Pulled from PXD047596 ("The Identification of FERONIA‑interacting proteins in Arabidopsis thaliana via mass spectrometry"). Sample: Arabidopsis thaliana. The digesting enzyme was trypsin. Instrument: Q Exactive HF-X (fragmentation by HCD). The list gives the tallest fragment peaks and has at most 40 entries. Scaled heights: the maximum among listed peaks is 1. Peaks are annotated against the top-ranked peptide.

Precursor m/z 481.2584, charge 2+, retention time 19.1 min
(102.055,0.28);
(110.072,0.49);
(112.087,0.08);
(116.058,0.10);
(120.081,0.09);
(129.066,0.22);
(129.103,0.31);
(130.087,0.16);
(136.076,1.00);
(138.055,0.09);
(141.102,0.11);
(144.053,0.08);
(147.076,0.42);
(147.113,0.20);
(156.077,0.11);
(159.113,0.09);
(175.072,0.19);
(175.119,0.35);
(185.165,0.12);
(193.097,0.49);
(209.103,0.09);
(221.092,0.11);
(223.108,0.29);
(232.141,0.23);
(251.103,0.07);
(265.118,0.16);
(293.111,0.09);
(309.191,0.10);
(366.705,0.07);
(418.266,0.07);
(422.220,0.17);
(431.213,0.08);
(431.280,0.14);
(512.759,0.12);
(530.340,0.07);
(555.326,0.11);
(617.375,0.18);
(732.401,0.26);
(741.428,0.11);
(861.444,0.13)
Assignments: [(147.113, "y1"), (418.266, "y4"), (555.326, "y5"), (741.428, "y7"), (221.092, "b2"), (129.103, "y1-H2O"), (130.087, "y1-NH3"), (193.097, "a2"), (110.072, "imm. H"), (136.076, "imm. Y")]
Top hit: GYSVHATVK (0.99)
Formula: C43H68N12O13; Calculated mass: 960.5029 Da; Error: -0.7 ppm; Backbone bonds with an ion: 4 of 8; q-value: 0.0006; Measured neutral mass: 960.502 Da; Residues the ladder does not order: G1-Y2, S3-V4, A6-V8